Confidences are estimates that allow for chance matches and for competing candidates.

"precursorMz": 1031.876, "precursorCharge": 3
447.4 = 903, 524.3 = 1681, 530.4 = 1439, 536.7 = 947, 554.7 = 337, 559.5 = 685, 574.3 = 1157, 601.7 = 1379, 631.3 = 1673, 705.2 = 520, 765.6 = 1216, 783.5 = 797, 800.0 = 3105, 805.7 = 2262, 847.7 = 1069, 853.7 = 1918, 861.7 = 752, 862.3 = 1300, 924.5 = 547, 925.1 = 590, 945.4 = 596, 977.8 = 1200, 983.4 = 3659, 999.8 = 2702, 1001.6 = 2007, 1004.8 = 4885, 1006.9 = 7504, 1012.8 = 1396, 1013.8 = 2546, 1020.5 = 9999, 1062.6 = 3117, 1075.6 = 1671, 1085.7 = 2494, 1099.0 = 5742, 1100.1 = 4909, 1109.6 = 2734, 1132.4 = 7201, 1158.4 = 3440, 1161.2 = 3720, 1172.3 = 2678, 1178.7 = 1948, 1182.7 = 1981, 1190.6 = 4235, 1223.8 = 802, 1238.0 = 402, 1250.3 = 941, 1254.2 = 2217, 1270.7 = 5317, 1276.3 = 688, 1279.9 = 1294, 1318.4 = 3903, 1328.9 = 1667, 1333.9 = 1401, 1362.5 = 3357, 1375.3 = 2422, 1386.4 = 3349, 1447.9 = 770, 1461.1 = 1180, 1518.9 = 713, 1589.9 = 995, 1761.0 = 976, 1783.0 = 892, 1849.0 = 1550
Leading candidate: none found
Observed mass: 3092.606 Da

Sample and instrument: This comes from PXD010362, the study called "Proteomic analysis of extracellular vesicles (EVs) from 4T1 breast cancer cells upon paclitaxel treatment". The material is from Mus musculus. Sample conditions: strain: 4T1; material: extracellular vesicles; treatment: paclitaxel; time: 72 h; medium: EV-depleted medium with 5% FBS. Instrument = LTQ Orbitrap Elite. Fragment tolerance: 0.5 m/z.